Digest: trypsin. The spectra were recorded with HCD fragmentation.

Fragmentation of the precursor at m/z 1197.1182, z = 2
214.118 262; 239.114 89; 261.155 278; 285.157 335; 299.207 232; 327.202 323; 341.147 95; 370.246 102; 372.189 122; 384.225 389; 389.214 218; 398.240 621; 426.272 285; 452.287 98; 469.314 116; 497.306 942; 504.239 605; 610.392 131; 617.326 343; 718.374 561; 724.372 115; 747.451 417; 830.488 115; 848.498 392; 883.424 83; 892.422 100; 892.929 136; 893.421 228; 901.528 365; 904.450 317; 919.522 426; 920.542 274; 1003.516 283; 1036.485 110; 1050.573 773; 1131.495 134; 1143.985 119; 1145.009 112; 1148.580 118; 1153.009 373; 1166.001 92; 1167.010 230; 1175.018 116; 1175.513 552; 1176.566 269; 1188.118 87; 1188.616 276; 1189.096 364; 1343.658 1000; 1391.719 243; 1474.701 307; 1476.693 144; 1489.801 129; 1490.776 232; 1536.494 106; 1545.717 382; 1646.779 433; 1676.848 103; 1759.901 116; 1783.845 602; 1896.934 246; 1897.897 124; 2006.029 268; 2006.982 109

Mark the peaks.
261.155 = y2; 389.214 = y3; 504.239 = y4; 617.326 = y5; 718.374 = y6; 904.450 = y7; 1003.516 = y8; 1343.658 = y12; 1474.701 = y13; 1545.717 = y14; 1646.779 = y15; 1783.845 = y16; 892.422 = y16(2+); 1896.934 = y17; 214.118 = b3; 327.202 = b4; 398.240 = b5; 497.306 = b6; 610.392 = b7; 747.451 = b8; 848.498 = b9; 1050.573 = b11; 372.189 = y3-NH3; 883.424 = y16-H2O(2+); 830.488 = b9-H2O; 901.528 = b10-H2O; 299.207 = a4; 370.246 = a5; 469.314 = a6; 1188.118 = precursor-H2O(2+); 1188.616 = precursor-NH3(2+); 239.114 = internal HT; 341.147 = internal PAGD; 892.929 = y16(2+) isotope

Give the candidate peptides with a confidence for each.
AAAIAVIHTAMPAGDVWTIDQNK
Match confidence: firm, 99%